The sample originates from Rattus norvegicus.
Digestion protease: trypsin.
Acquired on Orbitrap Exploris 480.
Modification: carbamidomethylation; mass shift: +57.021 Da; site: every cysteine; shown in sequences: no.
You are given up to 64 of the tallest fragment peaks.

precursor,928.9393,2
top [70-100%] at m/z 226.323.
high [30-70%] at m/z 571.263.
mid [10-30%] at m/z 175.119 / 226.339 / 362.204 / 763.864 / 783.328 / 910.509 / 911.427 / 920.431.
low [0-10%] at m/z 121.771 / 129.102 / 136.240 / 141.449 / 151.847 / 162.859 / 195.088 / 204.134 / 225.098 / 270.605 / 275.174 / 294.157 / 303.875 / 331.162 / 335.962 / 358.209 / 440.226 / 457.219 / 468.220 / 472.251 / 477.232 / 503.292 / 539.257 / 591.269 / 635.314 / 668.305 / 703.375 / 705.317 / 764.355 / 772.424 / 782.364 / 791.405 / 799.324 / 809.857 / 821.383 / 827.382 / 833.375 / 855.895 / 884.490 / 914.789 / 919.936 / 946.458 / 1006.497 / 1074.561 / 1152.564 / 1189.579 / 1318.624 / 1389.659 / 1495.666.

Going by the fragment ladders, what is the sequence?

A precursor at m/z 928.9393 with charge 2+ means a neutral mass of 1855.864 Da.

We read the y series from the C-terminus, starting from water plus a proton (19.018):
y2 204.134: +185.116 = a mass that would fit G + K
y3 275.174: +71.040 = A
y4 362.204: +87.030 = S
y5 477.232: +115.028 = D
y6 591.269: +114.037 = N
y7 705.317: +114.048 = N
y8 833.375: +128.058 = Q
y9 946.458: +113.083 = L/I
y10 1074.561: +128.103 = K
y11 1189.579: +115.018 = D
y12 1318.624: +129.045 = E
y13 1389.659: +71.035 = A
From: last y ion; to: whole peptide (MH+); difference: 467.21 = an open gap

b series, reading in from the N-terminus, initial value a proton (1.007):
b ion 331.162: +330.155 = an open gap
b ion 468.220: +137.058 = H
b ion 539.257: +71.037 = A
b ion 668.305: +129.048 = E
b ion 783.328: +115.023 = D
b ion 911.427: +128.099 = K
b ion 1152.564: +241.137 = a mass that would fit L/I + Q
b ion 1495.666: +343.102 = an open gap

The steps fix [330.155 Da]HAEDKLQNNDSA[185.116 Da], where a mass stands for residues that they leave open. L stands for leucine or isoleucine, which have the same mass.

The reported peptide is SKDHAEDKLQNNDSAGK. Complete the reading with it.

- SKD: calculated 330.154, observed 330.155
- GK: calculated 185.116, observed 185.116
Peptide mass: 1855.866 Da (calculated).

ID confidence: almost certain, 99%
Explained peaks: 204.134 y2 +GK, 275.174 y3 +A, 362.204 y4 +S, 477.232 y5 +D, 591.269 y6 +N, 705.317 y7 +N, 833.375 y8 +Q, 946.458 y9 +L, 1074.561 y10 +K, 1189.579 y11 +D, 1318.624 y12 +E, 1389.659 y13 +A, 763.864 y14^2+ +H, 821.383 y15^2+ +D, 331.162 b3 +SKD, 468.220 b4 +H, 539.257 b5 +A, 668.305 b6 +E, 783.328 b7 +D, 911.427 b8 +K, 1152.564 b10 +LQ, 1495.666 b13 +NND, 827.382 b15^2+ +SA, 855.895 b16^2+ +G, 129.102 y1-H2O, 1006.497 b9-H2O, 440.226 a4, 919.936 prec-H2O^2+, 920.431 prec-NH3^2+